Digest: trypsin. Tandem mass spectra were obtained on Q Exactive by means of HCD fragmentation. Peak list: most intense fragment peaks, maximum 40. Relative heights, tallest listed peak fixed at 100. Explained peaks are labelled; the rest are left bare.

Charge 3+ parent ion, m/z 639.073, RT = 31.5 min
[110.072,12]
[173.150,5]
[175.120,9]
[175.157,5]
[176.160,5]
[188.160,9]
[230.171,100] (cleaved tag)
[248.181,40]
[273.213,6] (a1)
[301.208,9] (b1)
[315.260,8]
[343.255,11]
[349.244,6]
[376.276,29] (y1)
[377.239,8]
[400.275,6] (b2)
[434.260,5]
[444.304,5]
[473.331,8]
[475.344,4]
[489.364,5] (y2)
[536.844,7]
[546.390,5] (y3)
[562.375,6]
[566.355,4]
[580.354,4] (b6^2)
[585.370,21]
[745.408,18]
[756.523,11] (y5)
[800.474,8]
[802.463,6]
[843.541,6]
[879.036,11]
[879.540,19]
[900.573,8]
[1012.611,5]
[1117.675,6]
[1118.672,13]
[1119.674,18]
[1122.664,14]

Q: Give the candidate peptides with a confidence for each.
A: [+229.1629]-AVLEC[+57.0215]K[+229.1629]PLGIK[+229.1629] - 99%

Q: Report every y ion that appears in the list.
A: y1, y2, y3 and y5.

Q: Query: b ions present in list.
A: b1, b2 and b6.

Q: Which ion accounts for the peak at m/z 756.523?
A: m/z 756.523 is due to y5, that is, the last 5 residues (PLGIK), charge 1+.

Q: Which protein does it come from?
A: E3 ubiquitin-protein ligase RNF213 (RNF213, Q63HN8), residues 4344 to 4354.